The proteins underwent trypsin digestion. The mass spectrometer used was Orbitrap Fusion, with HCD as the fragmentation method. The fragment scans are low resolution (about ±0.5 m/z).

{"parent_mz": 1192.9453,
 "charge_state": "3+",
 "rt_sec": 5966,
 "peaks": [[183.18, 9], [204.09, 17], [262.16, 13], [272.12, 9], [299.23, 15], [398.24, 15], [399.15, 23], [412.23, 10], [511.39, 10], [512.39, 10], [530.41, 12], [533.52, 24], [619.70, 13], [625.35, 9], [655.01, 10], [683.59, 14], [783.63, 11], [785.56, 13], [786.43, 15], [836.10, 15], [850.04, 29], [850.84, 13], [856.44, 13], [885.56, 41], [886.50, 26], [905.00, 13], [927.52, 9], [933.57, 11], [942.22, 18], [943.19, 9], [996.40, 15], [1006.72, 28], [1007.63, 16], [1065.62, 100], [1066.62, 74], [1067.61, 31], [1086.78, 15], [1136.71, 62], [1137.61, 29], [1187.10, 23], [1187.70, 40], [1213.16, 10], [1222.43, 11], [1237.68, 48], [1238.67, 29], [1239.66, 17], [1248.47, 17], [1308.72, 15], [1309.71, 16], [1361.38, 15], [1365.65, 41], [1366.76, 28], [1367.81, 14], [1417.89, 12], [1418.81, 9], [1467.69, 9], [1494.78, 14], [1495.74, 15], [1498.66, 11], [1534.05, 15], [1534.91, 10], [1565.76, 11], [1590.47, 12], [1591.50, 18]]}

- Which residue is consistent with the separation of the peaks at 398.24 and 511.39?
  Measured gap 113.15 versus residue mass 113.08: a match to leucine or isoleucine (L/I).

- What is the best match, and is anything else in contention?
  VAAGVLCELAQDKEAAEAIEAEGATAPLTELLHSR [high, 99%]

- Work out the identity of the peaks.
  y2 at 262.16 | y3 at 399.15 | y4 at 512.39 | y5 at 625.35 | y9 at 1065.62 | y9++ at 533.52 | y10 at 1136.71 | y11 at 1237.68 | y12 at 1308.72 | y12++ at 655.01 | y13 at 1365.65 | y13++ at 683.59 | y14 at 1494.78 | y15 at 1565.76 | y15++ at 783.63 | y26++ at 1361.38 | y27++ at 1417.89 | y29++ at 1534.05 | y30++ at 1590.47 | b4 at 299.23 | b5 at 398.24 | b6 at 511.39 | b9 at 856.44 | b10 at 927.52 | b15 at 1498.66 | b16++ at 785.56 | b17++ at 850.04 | b18++ at 885.56 | b19++ at 942.22 | b20++ at 1006.72 | b30-H2O++ at 1467.69 | p-H2O+++ at 1187.10 | y9 iso1 at 1066.62 | y10 iso1 at 1137.61 | y11 iso1 at 1238.67 | y13 iso1 at 1366.76 | y14 iso1 at 1495.74

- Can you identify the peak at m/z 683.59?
  m/z 683.59 corresponds to y13++, i.e. the last 13 residues (GATAPLTELLHSR), charge 2+.

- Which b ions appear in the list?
  b4, b5, b6, b9, b10, b15, b16, b17, b18, b19 and b20.